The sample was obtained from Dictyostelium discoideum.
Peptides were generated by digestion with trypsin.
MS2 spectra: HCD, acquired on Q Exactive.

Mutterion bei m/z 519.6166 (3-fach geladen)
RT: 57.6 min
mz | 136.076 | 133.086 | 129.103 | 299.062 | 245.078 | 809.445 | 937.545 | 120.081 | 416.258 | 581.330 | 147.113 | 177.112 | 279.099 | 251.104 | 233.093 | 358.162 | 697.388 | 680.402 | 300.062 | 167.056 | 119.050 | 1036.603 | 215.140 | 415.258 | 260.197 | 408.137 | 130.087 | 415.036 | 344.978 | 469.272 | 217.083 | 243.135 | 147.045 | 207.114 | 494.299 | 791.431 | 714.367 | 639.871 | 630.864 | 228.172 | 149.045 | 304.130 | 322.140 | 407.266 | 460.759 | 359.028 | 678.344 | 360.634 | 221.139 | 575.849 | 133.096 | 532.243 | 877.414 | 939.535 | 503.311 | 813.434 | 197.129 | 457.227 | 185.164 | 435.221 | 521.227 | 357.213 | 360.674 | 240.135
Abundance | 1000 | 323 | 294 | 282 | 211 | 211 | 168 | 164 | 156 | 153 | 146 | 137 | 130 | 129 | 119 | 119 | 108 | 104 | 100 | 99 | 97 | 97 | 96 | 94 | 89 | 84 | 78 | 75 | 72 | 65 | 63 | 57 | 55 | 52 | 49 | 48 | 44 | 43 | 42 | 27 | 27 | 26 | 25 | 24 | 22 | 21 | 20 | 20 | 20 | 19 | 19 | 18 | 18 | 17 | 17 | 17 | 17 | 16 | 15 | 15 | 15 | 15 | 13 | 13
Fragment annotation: y1 +K at 147.113 | y2 +I at 260.197 | y3 +F at 407.266 | y4 +S at 494.299 | y5 +S at 581.330 | y6 +V at 680.402 | y7 +E at 809.445 | y8 +K at 937.545 | y8^2 at 469.272 | y9 +V at 1036.603 | y11^2 +EI at 639.871 | y12^2 +D at 697.388 | b2 +YD at 279.099 | b3 +E at 408.137 | b4 +I at 521.227 | y1-H2O at 129.103 | y1-NH3 at 130.087 | y7-H2O at 791.431 | y8-NH3^2 at 460.759 | y11-H2O^2 at 630.864 | a2 at 251.104 | int EI-CO at 215.140 | int DE-CO at 217.083 | int VK at 228.172 | int EI at 243.135 | int DE at 245.078 | int SSF-H2O at 304.130 | int SSF at 322.140 | int VKE at 357.213 | int DEI at 358.162 | imm F at 120.081 | imm Y at 136.076
Candidate: YDEIVKEVSSFIK
Estimated confidence: high
PTMs: none | Chemical formula: C72H113N15O23 | Mass error: +9.4 ppm | Cleavages seen: 12 of 12 | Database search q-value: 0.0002 | Measured neutral mass: 1555.828 Da | Order taken from the database: none